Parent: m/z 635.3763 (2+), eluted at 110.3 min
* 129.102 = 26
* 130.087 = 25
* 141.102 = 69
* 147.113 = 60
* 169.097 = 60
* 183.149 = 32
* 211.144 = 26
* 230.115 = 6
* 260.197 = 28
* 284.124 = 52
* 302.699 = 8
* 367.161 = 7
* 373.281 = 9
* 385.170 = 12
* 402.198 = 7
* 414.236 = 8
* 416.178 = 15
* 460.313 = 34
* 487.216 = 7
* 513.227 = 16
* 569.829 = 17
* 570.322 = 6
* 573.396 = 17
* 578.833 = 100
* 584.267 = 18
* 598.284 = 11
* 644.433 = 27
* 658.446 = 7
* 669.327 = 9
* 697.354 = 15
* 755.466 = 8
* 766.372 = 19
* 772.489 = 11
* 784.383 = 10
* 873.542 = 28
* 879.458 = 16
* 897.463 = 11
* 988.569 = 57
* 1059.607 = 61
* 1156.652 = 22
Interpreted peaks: y1+ +K 147.113; y2+ +I 260.197; y3+ +L 373.281; y4+ +S 460.313; y5+ +I 573.396; y6+ +A 644.433; y7+ +Q 772.489; y8+ +T 873.542; y9+ +D 988.569; y10+ +A 1059.607; y11+ +P 1156.652; y11++ 578.833; b2+ +IP 211.144; b7+ 697.354; b9+ +IS 897.463; y1-H2O+ 129.102; y1-NH3+ 130.087; y7-NH3+ 755.466; y11-H2O++ 569.829; y11-NH3++ 570.322; b9-H2O+ 879.458; a2+ 183.149; internal PA-CO 141.102; internal PA 169.097; internal TQ 230.115; internal PAD 284.124; internal PADT 385.170; internal TQAI 414.236; internal ADTQ 416.178; internal PADTQ 513.227; internal PADTQA 584.267
Sequence: IPADTQAISLIK (confidence 99%)
Mods: none | Calculated mass: 1268.7340 Da | Matched intensity: 91% | From protein: Probable glycerol-3-phosphate dehydrogenase 2 (gpdh-2, P34517) | Species: Caenorhabditis elegans

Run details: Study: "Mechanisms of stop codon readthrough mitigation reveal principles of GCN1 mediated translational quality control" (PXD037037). Species listed for the study: Caenorhabditis elegans and Homo sapiens. The proteins underwent trypsin digestion. Recorded with HCD fragmentation (instrument: Q Exactive HF).